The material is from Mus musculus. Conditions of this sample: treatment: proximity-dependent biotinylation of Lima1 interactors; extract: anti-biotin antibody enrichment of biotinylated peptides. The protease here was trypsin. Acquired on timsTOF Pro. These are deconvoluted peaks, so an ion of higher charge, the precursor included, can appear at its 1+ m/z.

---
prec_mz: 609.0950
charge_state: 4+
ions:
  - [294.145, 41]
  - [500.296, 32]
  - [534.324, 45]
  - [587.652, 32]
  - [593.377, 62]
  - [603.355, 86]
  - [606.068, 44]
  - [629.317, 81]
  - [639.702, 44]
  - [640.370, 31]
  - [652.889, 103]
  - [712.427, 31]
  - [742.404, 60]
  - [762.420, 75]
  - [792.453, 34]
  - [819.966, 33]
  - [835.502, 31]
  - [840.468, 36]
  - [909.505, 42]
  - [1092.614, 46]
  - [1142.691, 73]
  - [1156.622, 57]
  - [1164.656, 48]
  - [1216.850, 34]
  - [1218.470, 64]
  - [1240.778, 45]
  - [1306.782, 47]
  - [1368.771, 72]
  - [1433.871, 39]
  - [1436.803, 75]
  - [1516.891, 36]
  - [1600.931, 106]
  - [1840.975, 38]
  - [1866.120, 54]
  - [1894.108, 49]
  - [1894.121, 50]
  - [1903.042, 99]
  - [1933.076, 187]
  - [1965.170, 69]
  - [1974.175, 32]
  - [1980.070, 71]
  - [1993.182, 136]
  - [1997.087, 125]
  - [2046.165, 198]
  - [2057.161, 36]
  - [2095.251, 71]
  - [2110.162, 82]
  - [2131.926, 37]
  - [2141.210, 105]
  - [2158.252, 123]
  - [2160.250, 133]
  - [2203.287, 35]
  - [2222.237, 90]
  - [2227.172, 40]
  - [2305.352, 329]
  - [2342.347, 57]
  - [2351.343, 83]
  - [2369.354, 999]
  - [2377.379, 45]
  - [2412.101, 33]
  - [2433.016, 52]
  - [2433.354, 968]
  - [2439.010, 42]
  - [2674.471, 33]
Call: [Gln->pyro-Glu]-QVLIRPC[Carbamidomethyl]SKVIVRFLTVM[Oxidation]M[Oxidation]K
Chance of being right: 0.90
Also possible: n/a
Modified residues: cyclisation to pyroglutamate on the N-terminus, carbamidomethylation on C7, oxidation on M18 and oxidation on M19 | Theoretical neutral mass: 2432.3470 Da | Share of listed intensity explained: 37% | Bond coverage: 10 of 19 | Protein match: Small ribosomal subunit protein uS8 (Rps15a, P62245) | Position in protein: 24-43 | Taxon: Mus musculus | Measured neutral mass: 2432.351 Da | Residues the ladder does not order: Q1-L3, P6-C7, S8-K9, V12-T16, M19-K20
Fragment matches: {"294.145": "y2", "1156.622": "y9", "1368.771": "y11", "792.453": "y13 2+", "1840.975": "y15", "1997.087": "y16", "2110.162": "y17", "593.377": "b5", "1164.656": "b10", "1894.108": "b16", "1993.182": "b17", "1933.076": "y16-CH4SO", "1980.070": "y16-NH3", "2046.165": "y17-CH4SO", "1866.120": "a16", "1965.170": "a17", "2433.354": "prec"}